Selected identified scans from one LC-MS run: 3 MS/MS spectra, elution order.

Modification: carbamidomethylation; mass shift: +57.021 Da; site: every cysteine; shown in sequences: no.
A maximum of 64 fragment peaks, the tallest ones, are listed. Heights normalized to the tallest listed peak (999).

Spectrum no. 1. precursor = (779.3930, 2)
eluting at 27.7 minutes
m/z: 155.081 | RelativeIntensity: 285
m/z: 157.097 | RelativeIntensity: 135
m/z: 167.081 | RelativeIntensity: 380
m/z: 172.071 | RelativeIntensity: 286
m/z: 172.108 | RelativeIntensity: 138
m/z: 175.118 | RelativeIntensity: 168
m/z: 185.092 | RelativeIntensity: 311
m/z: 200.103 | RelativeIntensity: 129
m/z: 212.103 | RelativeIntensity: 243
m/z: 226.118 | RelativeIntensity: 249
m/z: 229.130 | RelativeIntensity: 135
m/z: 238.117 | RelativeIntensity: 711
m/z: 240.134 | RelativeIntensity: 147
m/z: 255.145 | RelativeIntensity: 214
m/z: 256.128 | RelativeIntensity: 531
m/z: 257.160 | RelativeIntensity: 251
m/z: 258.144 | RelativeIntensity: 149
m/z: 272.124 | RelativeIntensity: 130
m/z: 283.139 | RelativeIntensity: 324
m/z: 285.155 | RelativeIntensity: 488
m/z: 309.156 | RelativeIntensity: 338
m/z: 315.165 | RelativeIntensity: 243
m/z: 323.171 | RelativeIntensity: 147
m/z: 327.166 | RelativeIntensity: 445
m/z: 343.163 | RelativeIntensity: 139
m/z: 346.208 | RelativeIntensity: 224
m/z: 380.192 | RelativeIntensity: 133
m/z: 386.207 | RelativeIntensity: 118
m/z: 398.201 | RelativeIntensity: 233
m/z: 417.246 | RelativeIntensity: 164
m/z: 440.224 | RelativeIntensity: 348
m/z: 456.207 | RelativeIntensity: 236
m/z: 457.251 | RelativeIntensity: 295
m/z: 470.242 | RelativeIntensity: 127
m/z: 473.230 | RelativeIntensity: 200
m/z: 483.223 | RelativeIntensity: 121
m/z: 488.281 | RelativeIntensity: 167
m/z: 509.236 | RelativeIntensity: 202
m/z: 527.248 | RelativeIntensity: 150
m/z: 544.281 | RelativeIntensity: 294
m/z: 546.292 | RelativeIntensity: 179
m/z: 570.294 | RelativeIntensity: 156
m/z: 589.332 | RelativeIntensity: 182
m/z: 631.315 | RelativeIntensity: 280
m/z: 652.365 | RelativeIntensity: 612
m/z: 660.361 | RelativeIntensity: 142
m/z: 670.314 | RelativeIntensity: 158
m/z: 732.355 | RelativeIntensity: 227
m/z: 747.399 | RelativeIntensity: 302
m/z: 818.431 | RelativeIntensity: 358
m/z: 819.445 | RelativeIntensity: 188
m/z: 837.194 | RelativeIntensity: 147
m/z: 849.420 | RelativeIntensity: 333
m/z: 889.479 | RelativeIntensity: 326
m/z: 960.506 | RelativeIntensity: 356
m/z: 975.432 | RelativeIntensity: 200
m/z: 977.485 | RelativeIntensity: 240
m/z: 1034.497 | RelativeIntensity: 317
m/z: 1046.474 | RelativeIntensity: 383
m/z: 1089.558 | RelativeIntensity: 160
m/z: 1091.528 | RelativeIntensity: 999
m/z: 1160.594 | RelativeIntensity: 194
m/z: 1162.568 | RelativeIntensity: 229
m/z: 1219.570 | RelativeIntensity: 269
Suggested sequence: AAPSAAEAAASATAAAQK, probability 0.99
Fragment annotation:
m/z: 155.081 | RelativeIntensity: 285 | annotation: ?
m/z: 157.097 | RelativeIntensity: 135 | annotation: ?
m/z: 167.081 | RelativeIntensity: 380 | annotation: ?
m/z: 172.071 | RelativeIntensity: 286 | annotation: ?
m/z: 172.108 | RelativeIntensity: 138 | annotation: ?
m/z: 175.118 | RelativeIntensity: 168 | annotation: ?
m/z: 185.092 | RelativeIntensity: 311 | annotation: ?
m/z: 200.103 | RelativeIntensity: 129 | annotation: ?
m/z: 212.103 | RelativeIntensity: 243 | annotation: ?
m/z: 226.118 | RelativeIntensity: 249 | annotation: ?
m/z: 229.130 | RelativeIntensity: 135 | annotation: ?
m/z: 238.117 | RelativeIntensity: 711 | annotation: internal APS-H2O
m/z: 240.134 | RelativeIntensity: 147 | annotation: b3
m/z: 255.145 | RelativeIntensity: 214 | annotation: ?
m/z: 256.128 | RelativeIntensity: 531 | annotation: internal APS
m/z: 257.160 | RelativeIntensity: 251 | annotation: y2-H2O
m/z: 258.144 | RelativeIntensity: 149 | annotation: y2-NH3
m/z: 272.124 | RelativeIntensity: 130 | annotation: internal AAE
m/z: 283.139 | RelativeIntensity: 324 | annotation: ?
m/z: 285.155 | RelativeIntensity: 488 | annotation: ?
m/z: 309.156 | RelativeIntensity: 338 | annotation: b4-H2O
m/z: 315.165 | RelativeIntensity: 243 | annotation: internal ATAA
m/z: 323.171 | RelativeIntensity: 147 | annotation: ?
m/z: 327.166 | RelativeIntensity: 445 | annotation: b4
m/z: 343.163 | RelativeIntensity: 139 | annotation: internal AAEA
m/z: 346.208 | RelativeIntensity: 224 | annotation: y3
m/z: 380.192 | RelativeIntensity: 133 | annotation: b5-H2O
m/z: 386.207 | RelativeIntensity: 118 | annotation: ?
m/z: 398.201 | RelativeIntensity: 233 | annotation: b5
m/z: 417.246 | RelativeIntensity: 164 | annotation: y4
m/z: 440.224 | RelativeIntensity: 348 | annotation: ?
m/z: 456.207 | RelativeIntensity: 236 | annotation: internal PSAAE
m/z: 457.251 | RelativeIntensity: 295 | annotation: ?
m/z: 470.242 | RelativeIntensity: 127 | annotation: ?
m/z: 473.230 | RelativeIntensity: 200 | annotation: ?
m/z: 483.223 | RelativeIntensity: 121 | annotation: ?
m/z: 488.281 | RelativeIntensity: 167 | annotation: y5
m/z: 509.236 | RelativeIntensity: 202 | annotation: ?
m/z: 527.248 | RelativeIntensity: 150 | annotation: internal PSAAEA
m/z: 544.281 | RelativeIntensity: 294 | annotation: ?
m/z: 546.292 | RelativeIntensity: 179 | annotation: ?
m/z: 570.294 | RelativeIntensity: 156 | annotation: ?
m/z: 589.332 | RelativeIntensity: 182 | annotation: y6
m/z: 631.315 | RelativeIntensity: 280 | annotation: ?
m/z: 652.365 | RelativeIntensity: 612 | annotation: ?
m/z: 660.361 | RelativeIntensity: 142 | annotation: y7
m/z: 670.314 | RelativeIntensity: 158 | annotation: ?
m/z: 732.355 | RelativeIntensity: 227 | annotation: ?
m/z: 747.399 | RelativeIntensity: 302 | annotation: y8
m/z: 818.431 | RelativeIntensity: 358 | annotation: y9
m/z: 819.445 | RelativeIntensity: 188 | annotation: ?
m/z: 837.194 | RelativeIntensity: 147 | annotation: ?
m/z: 849.420 | RelativeIntensity: 333 | annotation: ?
m/z: 889.479 | RelativeIntensity: 326 | annotation: y10
m/z: 960.506 | RelativeIntensity: 356 | annotation: y11
m/z: 975.432 | RelativeIntensity: 200 | annotation: ?
m/z: 977.485 | RelativeIntensity: 240 | annotation: ?
m/z: 1034.497 | RelativeIntensity: 317 | annotation: ?
m/z: 1046.474 | RelativeIntensity: 383 | annotation: ?
m/z: 1089.558 | RelativeIntensity: 160 | annotation: y12
m/z: 1091.528 | RelativeIntensity: 999 | annotation: ?
m/z: 1160.594 | RelativeIntensity: 194 | annotation: y13
m/z: 1162.568 | RelativeIntensity: 229 | annotation: ?
m/z: 1219.570 | RelativeIntensity: 269 | annotation: ?

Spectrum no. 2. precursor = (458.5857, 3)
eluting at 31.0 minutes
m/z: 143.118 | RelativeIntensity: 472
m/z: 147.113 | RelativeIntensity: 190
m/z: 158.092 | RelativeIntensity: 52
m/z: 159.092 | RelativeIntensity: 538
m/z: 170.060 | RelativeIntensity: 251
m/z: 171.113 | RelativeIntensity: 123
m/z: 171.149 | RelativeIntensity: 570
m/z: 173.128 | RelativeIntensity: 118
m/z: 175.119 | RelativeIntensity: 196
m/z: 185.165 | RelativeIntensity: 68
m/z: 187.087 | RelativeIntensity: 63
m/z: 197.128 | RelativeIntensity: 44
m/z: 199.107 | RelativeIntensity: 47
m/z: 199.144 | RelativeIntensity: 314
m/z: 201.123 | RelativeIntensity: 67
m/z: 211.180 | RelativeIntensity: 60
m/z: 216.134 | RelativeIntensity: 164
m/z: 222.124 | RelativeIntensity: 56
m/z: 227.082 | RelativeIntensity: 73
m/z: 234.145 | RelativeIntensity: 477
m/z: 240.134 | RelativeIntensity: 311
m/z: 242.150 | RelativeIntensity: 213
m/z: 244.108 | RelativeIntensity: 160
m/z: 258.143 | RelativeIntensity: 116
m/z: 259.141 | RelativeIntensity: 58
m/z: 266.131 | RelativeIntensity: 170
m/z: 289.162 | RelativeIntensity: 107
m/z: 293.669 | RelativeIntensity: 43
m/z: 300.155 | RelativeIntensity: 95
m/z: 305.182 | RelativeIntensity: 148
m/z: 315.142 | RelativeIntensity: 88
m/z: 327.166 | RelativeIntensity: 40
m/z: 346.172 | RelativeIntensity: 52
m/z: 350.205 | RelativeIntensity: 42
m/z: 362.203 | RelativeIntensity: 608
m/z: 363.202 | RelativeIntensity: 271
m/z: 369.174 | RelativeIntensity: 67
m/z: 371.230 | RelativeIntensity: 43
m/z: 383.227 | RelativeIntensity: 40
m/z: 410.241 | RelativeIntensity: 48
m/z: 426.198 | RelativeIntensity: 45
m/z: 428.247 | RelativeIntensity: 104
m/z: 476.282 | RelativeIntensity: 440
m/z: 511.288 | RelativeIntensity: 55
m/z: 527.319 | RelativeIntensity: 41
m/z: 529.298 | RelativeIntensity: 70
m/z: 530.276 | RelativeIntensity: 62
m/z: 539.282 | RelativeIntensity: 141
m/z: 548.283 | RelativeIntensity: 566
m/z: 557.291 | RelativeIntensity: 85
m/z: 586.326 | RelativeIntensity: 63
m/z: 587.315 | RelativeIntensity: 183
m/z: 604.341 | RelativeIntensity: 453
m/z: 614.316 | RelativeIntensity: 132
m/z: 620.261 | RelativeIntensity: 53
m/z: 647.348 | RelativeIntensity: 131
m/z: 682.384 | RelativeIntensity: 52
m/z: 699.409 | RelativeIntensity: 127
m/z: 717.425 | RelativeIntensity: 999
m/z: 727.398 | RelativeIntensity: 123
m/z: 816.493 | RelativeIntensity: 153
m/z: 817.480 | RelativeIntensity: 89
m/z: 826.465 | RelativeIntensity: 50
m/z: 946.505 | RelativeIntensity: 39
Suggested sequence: GIEKEGLVWGASK, probability 0.99
Fragment annotation:
m/z: 143.118 | RelativeIntensity: 472 | annotation: a2
m/z: 147.113 | RelativeIntensity: 190 | annotation: y1
m/z: 158.092 | RelativeIntensity: 52 | annotation: ?
m/z: 159.092 | RelativeIntensity: 538 | annotation: imm. W
m/z: 170.060 | RelativeIntensity: 251 | annotation: ?
m/z: 171.113 | RelativeIntensity: 123 | annotation: b2
m/z: 171.149 | RelativeIntensity: 570 | annotation: ?
m/z: 173.128 | RelativeIntensity: 118 | annotation: ?
m/z: 175.119 | RelativeIntensity: 196 | annotation: ?
m/z: 185.165 | RelativeIntensity: 68 | annotation: ?
m/z: 187.087 | RelativeIntensity: 63 | annotation: ?
m/z: 197.128 | RelativeIntensity: 44 | annotation: ?
m/z: 199.107 | RelativeIntensity: 47 | annotation: ?
m/z: 199.144 | RelativeIntensity: 314 | annotation: ?
m/z: 201.123 | RelativeIntensity: 67 | annotation: ?
m/z: 211.180 | RelativeIntensity: 60 | annotation: ?
m/z: 216.134 | RelativeIntensity: 164 | annotation: y2-H2O
m/z: 222.124 | RelativeIntensity: 56 | annotation: ?
m/z: 227.082 | RelativeIntensity: 73 | annotation: ?
m/z: 234.145 | RelativeIntensity: 477 | annotation: y2
m/z: 240.134 | RelativeIntensity: 311 | annotation: internal EK-H2O
m/z: 242.150 | RelativeIntensity: 213 | annotation: ?
m/z: 244.108 | RelativeIntensity: 160 | annotation: internal WG
m/z: 258.143 | RelativeIntensity: 116 | annotation: internal EK
m/z: 259.141 | RelativeIntensity: 58 | annotation: ?
m/z: 266.131 | RelativeIntensity: 170 | annotation: y5-NH3++
m/z: 289.162 | RelativeIntensity: 107 | annotation: ?
m/z: 293.669 | RelativeIntensity: 43 | annotation: ?
m/z: 300.155 | RelativeIntensity: 95 | annotation: b3
m/z: 305.182 | RelativeIntensity: 148 | annotation: y3
m/z: 315.142 | RelativeIntensity: 88 | annotation: ?
m/z: 327.166 | RelativeIntensity: 40 | annotation: ?
m/z: 346.172 | RelativeIntensity: 52 | annotation: ?
m/z: 350.205 | RelativeIntensity: 42 | annotation: ?
m/z: 362.203 | RelativeIntensity: 608 | annotation: y4
m/z: 363.202 | RelativeIntensity: 271 | annotation: ?
m/z: 369.174 | RelativeIntensity: 67 | annotation: ?
m/z: 371.230 | RelativeIntensity: 43 | annotation: internal IEK
m/z: 383.227 | RelativeIntensity: 40 | annotation: ?
m/z: 410.241 | RelativeIntensity: 48 | annotation: b4-H2O
m/z: 426.198 | RelativeIntensity: 45 | annotation: ?
m/z: 428.247 | RelativeIntensity: 104 | annotation: b4
m/z: 476.282 | RelativeIntensity: 440 | annotation: ?
m/z: 511.288 | RelativeIntensity: 55 | annotation: ?
m/z: 527.319 | RelativeIntensity: 41 | annotation: ?
m/z: 529.298 | RelativeIntensity: 70 | annotation: a5
m/z: 530.276 | RelativeIntensity: 62 | annotation: y5-H2O
m/z: 539.282 | RelativeIntensity: 141 | annotation: b5-H2O
m/z: 548.283 | RelativeIntensity: 566 | annotation: y5
m/z: 557.291 | RelativeIntensity: 85 | annotation: b5
m/z: 586.326 | RelativeIntensity: 63 | annotation: ?
m/z: 587.315 | RelativeIntensity: 183 | annotation: ?
m/z: 604.341 | RelativeIntensity: 453 | annotation: ?
m/z: 614.316 | RelativeIntensity: 132 | annotation: b6
m/z: 620.261 | RelativeIntensity: 53 | annotation: ?
m/z: 647.348 | RelativeIntensity: 131 | annotation: y6
m/z: 682.384 | RelativeIntensity: 52 | annotation: ?
m/z: 699.409 | RelativeIntensity: 127 | annotation: ?
m/z: 717.425 | RelativeIntensity: 999 | annotation: ?
m/z: 727.398 | RelativeIntensity: 123 | annotation: b7
m/z: 816.493 | RelativeIntensity: 153 | annotation: ?
m/z: 817.480 | RelativeIntensity: 89 | annotation: ?
m/z: 826.465 | RelativeIntensity: 50 | annotation: b8
m/z: 946.505 | RelativeIntensity: 39 | annotation: y9
Another precursor seems to contribute: VVLQLSTR (2+), giving y1 175.119, b2 199.144, y4 476.282, y5 604.341, y6 717.425, y7 816.493

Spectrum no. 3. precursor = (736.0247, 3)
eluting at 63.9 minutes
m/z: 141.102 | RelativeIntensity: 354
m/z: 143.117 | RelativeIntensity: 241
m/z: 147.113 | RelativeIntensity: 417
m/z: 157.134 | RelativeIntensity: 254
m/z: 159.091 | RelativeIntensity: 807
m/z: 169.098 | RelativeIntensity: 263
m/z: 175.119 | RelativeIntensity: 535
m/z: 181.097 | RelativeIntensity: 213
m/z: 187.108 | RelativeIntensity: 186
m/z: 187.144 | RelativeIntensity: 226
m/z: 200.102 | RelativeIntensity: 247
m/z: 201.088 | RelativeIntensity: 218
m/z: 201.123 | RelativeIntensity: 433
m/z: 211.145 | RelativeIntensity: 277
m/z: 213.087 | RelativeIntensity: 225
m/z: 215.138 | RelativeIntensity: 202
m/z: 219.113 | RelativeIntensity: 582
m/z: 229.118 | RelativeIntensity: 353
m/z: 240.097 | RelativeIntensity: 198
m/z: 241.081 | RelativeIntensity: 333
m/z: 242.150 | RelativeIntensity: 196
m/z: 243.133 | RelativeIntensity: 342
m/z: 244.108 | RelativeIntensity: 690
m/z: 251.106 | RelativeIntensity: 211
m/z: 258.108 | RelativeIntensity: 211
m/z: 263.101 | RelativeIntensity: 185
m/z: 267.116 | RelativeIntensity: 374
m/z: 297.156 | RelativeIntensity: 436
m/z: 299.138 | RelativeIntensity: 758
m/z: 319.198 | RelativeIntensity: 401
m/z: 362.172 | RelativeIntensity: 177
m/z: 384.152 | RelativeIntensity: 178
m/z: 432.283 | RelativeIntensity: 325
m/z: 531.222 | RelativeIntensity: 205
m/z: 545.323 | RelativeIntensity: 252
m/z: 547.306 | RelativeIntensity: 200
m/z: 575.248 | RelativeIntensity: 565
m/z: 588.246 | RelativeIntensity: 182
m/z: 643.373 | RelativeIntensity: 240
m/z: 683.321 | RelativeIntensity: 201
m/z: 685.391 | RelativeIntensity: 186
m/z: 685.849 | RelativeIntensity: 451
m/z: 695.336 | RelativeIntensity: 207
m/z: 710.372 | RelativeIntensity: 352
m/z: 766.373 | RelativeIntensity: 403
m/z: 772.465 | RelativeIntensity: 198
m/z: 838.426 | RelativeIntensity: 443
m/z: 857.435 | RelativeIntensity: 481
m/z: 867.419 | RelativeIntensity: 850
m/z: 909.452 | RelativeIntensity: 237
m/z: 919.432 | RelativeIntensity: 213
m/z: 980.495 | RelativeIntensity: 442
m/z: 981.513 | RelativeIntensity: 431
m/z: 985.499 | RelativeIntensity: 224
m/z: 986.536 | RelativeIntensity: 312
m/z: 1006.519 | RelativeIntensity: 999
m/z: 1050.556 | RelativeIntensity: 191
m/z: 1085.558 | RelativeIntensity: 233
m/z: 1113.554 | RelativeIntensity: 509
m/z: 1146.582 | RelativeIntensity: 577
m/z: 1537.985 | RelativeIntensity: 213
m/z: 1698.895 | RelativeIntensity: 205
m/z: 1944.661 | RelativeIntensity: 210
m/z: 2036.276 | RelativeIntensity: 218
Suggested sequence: IDWSAAGLQEEPAQYDITAK, probability 0.90
Fragment annotation:
m/z: 141.102 | RelativeIntensity: 354 | annotation: ?
m/z: 143.117 | RelativeIntensity: 241 | annotation: ?
m/z: 147.113 | RelativeIntensity: 417 | annotation: y1
m/z: 157.134 | RelativeIntensity: 254 | annotation: ?
m/z: 159.091 | RelativeIntensity: 807 | annotation: imm. W
m/z: 169.098 | RelativeIntensity: 263 | annotation: ?
m/z: 175.119 | RelativeIntensity: 535 | annotation: ?
m/z: 181.097 | RelativeIntensity: 213 | annotation: ?
m/z: 187.108 | RelativeIntensity: 186 | annotation: ?
m/z: 187.144 | RelativeIntensity: 226 | annotation: ?
m/z: 200.102 | RelativeIntensity: 247 | annotation: internal AAG
m/z: 201.088 | RelativeIntensity: 218 | annotation: ?
m/z: 201.123 | RelativeIntensity: 433 | annotation: a2
m/z: 211.145 | RelativeIntensity: 277 | annotation: ?
m/z: 213.087 | RelativeIntensity: 225 | annotation: ?
m/z: 215.138 | RelativeIntensity: 202 | annotation: ?
m/z: 219.113 | RelativeIntensity: 582 | annotation: ?
m/z: 229.118 | RelativeIntensity: 353 | annotation: b2
m/z: 240.097 | RelativeIntensity: 198 | annotation: ?
m/z: 241.081 | RelativeIntensity: 333 | annotation: ?
m/z: 242.150 | RelativeIntensity: 196 | annotation: internal AGL
m/z: 243.133 | RelativeIntensity: 342 | annotation: ?
m/z: 244.108 | RelativeIntensity: 690 | annotation: ?
m/z: 251.106 | RelativeIntensity: 211 | annotation: ?
m/z: 258.108 | RelativeIntensity: 211 | annotation: ?
m/z: 263.101 | RelativeIntensity: 185 | annotation: ?
m/z: 267.116 | RelativeIntensity: 374 | annotation: ?
m/z: 297.156 | RelativeIntensity: 436 | annotation: internal PAQ
m/z: 299.138 | RelativeIntensity: 758 | annotation: ?
m/z: 319.198 | RelativeIntensity: 401 | annotation: y3
m/z: 362.172 | RelativeIntensity: 177 | annotation: ?
m/z: 384.152 | RelativeIntensity: 178 | annotation: ?
m/z: 432.283 | RelativeIntensity: 325 | annotation: y4
m/z: 531.222 | RelativeIntensity: 205 | annotation: ?
m/z: 545.323 | RelativeIntensity: 252 | annotation: ?
m/z: 547.306 | RelativeIntensity: 200 | annotation: y5
m/z: 575.248 | RelativeIntensity: 565 | annotation: internal PAQYD
m/z: 588.246 | RelativeIntensity: 182 | annotation: ?
m/z: 643.373 | RelativeIntensity: 240 | annotation: ?
m/z: 683.321 | RelativeIntensity: 201 | annotation: b7-H2O
m/z: 685.391 | RelativeIntensity: 186 | annotation: ?
m/z: 685.849 | RelativeIntensity: 451 | annotation: ?
m/z: 695.336 | RelativeIntensity: 207 | annotation: ?
m/z: 710.372 | RelativeIntensity: 352 | annotation: y6
m/z: 766.373 | RelativeIntensity: 403 | annotation: ?
m/z: 772.465 | RelativeIntensity: 198 | annotation: ?
m/z: 838.426 | RelativeIntensity: 443 | annotation: y7
m/z: 857.435 | RelativeIntensity: 481 | annotation: ?
m/z: 867.419 | RelativeIntensity: 850 | annotation: ?
m/z: 909.452 | RelativeIntensity: 237 | annotation: y8
m/z: 919.432 | RelativeIntensity: 213 | annotation: ?
m/z: 980.495 | RelativeIntensity: 442 | annotation: y18-H2O++
m/z: 981.513 | RelativeIntensity: 431 | annotation: ?
m/z: 985.499 | RelativeIntensity: 224 | annotation: ?
m/z: 986.536 | RelativeIntensity: 312 | annotation: ?
m/z: 1006.519 | RelativeIntensity: 999 | annotation: y9
m/z: 1050.556 | RelativeIntensity: 191 | annotation: ?
m/z: 1085.558 | RelativeIntensity: 233 | annotation: ?
m/z: 1113.554 | RelativeIntensity: 509 | annotation: ?
m/z: 1146.582 | RelativeIntensity: 577 | annotation: ?
m/z: 1537.985 | RelativeIntensity: 213 | annotation: ?
m/z: 1698.895 | RelativeIntensity: 205 | annotation: ?
m/z: 1944.661 | RelativeIntensity: 210 | annotation: ?
m/z: 2036.276 | RelativeIntensity: 218 | annotation: ?
Another precursor seems to contribute: LTDREIEQQLLTAEYEVR (3+), giving y1 175.119, b2 215.138, y5 695.336, y6 766.373, b7 857.435, y7 867.419, b8 985.499, b9 1113.554

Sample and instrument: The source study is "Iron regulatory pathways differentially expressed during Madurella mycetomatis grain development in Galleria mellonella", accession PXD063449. The material is from Madurella mycetomatis. Recorded for this sample: strain: MM55; material: mycelia; treatment: iron limitation; time: 7 days; medium: iron-deplete yeast nitrogen base with glucose and glutamine, pH 6.5; extract: SDS lysate, FASP tryptic digest. Digestion: trypsin. Instrument = Q Exactive; fragmentation = HCD.